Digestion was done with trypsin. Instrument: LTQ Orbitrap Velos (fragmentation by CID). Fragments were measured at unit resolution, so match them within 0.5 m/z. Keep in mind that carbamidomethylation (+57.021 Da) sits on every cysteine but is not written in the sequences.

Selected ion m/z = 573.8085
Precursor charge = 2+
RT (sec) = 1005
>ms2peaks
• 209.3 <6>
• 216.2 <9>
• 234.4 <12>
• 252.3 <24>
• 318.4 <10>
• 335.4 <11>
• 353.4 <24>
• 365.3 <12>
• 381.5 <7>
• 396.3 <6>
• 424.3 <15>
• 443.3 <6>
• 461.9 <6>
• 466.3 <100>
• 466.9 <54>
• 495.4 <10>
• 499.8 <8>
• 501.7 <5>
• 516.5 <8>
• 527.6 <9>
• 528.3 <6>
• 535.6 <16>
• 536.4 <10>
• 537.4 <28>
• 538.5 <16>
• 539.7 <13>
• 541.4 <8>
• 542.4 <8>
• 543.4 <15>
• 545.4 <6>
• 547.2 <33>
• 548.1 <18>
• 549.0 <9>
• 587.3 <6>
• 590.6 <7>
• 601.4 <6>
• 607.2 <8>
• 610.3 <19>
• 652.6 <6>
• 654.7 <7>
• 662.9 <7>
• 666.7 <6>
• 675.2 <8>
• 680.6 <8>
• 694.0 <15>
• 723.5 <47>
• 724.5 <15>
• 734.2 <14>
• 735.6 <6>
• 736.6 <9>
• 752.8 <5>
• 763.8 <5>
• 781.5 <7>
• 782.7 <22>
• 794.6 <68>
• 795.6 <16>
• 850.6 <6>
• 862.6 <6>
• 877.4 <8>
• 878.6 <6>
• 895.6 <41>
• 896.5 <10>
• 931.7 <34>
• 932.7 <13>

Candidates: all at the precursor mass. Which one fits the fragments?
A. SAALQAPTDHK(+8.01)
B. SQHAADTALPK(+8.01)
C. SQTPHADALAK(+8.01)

B
b and y ions with a match: 1 for A, 15 for B and 3 for C.

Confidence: 0.99
Explained peaks:
| m/z | ion |
|---|---|
| 466.3 | y9^2 |
| 794.6 | y8 |
| 723.5 | y7 |
| 895.6 | b9 |
| 931.7 | y9 |
| 537.4 | y5 |
| 252.3 | y2 |
| 353.4 | b3 |
| 610.3 | b6 |
| 795.6 | y8 isotope |
| 424.3 | b4 |
| 724.5 | y7 isotope |
| 932.7 | y9 isotope |
| 365.3 | y3 |
| 234.4 | y2-18 |
| 335.4 | b3-18 |
| 896.5 | b9 isotope |
| 495.4 | b5 |
| 216.2 | b2 |
| 877.4 | b9-18 |
| 652.6 | y6 |
| 396.3 | a4 |